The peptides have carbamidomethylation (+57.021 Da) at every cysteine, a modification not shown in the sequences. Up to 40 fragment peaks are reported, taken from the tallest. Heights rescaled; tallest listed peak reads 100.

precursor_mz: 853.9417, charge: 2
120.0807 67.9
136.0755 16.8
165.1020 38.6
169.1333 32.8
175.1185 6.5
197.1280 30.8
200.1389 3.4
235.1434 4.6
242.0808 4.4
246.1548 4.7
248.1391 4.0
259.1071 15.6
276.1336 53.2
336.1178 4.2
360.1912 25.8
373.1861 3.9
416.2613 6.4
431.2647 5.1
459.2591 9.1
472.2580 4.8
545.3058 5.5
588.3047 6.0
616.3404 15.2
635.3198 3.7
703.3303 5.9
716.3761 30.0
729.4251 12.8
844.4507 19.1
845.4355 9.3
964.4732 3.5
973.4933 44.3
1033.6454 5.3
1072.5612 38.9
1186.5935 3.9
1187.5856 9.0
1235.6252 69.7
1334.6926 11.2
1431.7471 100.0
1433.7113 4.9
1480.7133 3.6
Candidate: FQPVYVEDIAEAVAR
Probability correct: 99%
Formula: C78H119N19O24; Share of listed intensity explained: 87%; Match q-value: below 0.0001; Precursor neutral mass: 1705.869 Da
Identified fragments:
175.1185 → y1
246.1548 → y2
416.2613 → y4
545.3058 → y5
616.3404 → y6
729.4251 → y7
844.4507 → y8
973.4933 → y9
1072.5612 → y10
1235.6252 → y11
1334.6926 → y12
1431.7471 → y13
716.3761 → y13++
276.1336 → b2
373.1861 → b3
472.2580 → b4
635.3198 → b5
259.1071 → b2-NH3
248.1391 → a2
169.1333 → internal-PV-CO
197.1280 → internal-PV
360.1912 → internal-PVY
459.2591 → internal-PVYV
588.3047 → internal-PVYVE
703.3303 → internal-PVYVED
120.0807 → immonium F
136.0755 → immonium Y

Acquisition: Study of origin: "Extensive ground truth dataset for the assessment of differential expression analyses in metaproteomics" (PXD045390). The digesting enzyme was trypsin. Note that the data were acquired on Orbitrap Exploris 480 with HCD fragmentation.